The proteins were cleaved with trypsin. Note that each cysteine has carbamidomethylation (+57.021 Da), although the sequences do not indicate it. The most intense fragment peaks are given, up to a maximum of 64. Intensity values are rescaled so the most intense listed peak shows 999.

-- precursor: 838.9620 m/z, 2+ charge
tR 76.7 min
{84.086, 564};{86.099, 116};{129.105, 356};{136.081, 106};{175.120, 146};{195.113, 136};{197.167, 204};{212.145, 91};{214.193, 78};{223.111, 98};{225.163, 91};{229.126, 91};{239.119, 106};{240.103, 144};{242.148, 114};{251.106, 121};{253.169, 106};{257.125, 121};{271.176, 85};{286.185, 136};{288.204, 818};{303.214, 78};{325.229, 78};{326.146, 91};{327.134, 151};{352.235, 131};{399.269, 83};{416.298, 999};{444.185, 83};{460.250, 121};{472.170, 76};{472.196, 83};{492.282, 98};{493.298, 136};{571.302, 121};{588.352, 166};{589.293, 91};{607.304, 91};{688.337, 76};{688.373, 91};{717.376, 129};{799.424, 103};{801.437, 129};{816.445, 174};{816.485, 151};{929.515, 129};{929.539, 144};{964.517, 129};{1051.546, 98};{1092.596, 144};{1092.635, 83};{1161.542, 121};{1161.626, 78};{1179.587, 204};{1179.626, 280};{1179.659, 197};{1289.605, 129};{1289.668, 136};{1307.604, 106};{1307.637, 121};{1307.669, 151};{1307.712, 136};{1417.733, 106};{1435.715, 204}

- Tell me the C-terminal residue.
  It is lysine (K).

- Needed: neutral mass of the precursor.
  Using (m/z − 1.00728) × 2, the mass is 1675.909 Da.

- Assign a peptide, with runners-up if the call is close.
  KIQQSYLVEGDLRK [high, 99%]

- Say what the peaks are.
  [(86.099, "L/I immonium"), (214.193, "a2"), (225.163, "b2-NH3"), (286.185, "y2-NH3"), (303.214, "y2"), (352.235, "b3-H2O"), (399.269, "y3-NH3"), (416.298, "y3"), (588.352, "y5"), (717.376, "y6"), (799.424, "y7-NH3"), (816.445, "y7"), (929.539, "y8"), (1092.596, "y9"), (1161.626, "y10-H2O"), (1179.626, "y10"), (1289.668, "y11-H2O"), (1307.712, "y11"), (1417.733, "y12-H2O")]

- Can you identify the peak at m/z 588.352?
  The peak at m/z 588.352 is y5: the last 5 residues (GDLRK), charge 1+.